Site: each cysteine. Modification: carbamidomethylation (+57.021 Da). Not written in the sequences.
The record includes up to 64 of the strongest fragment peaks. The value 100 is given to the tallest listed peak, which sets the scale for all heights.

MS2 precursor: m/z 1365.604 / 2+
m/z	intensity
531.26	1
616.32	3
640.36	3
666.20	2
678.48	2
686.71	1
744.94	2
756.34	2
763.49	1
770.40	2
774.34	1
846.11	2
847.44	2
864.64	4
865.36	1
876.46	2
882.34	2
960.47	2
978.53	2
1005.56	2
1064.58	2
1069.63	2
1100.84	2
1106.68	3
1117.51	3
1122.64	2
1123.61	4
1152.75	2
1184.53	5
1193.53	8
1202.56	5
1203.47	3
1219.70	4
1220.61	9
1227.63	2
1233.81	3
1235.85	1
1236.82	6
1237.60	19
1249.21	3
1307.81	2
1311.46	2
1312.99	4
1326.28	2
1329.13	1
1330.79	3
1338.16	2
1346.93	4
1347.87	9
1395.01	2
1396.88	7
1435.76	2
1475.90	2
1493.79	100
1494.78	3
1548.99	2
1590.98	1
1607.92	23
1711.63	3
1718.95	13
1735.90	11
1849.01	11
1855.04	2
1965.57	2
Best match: WDNDSTYIQNPPFFEEMSVEPGK (confidence 90%)
Mods: none; Elemental formula: C123H172N28O41S; Theoretical neutral mass: 2729.1955 Da; From protein: Aconitate hydratase A (citB, P09339); Protein positions: 649-671; Protein's organism: Bacillus subtilis; Measured neutral mass: 2729.193 Da; Residues whose order the peaks leave open: W1-D4, S5-Y7, P12-F14, E16-M17, S18-K23
Peak annotations: 1493.79 = y13, 1607.92 = y14, 1237.60 = b10, 1718.95 = y15-17, 1849.01 = y16, 1735.90 = y15, 1220.61 = b10-17, 1396.88 = y12, 1123.61 = b9, 1219.70 = b10-18, 1494.78 = y13 isotope, 616.32 = y6, 1106.68 = b9-17, 876.46 = y8, 1475.90 = y13-18, 882.34 = b7, 1100.84 = y19(2+), 978.53 = b8-17, 1005.56 = y9, 865.36 = b7-17, 531.26 = b4

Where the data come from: Taxon: Bacillus subtilis subsp. subtilis str. 168. Experimental condition: strain: 168 trp+; material: cells (intracellular proteins); extract: Lys-C digest; method: LTQ Orbitrap Elite, CID. The fragments were produced by CID. Low-resolution MS/MS; allow 0.5 m/z on fragment masses.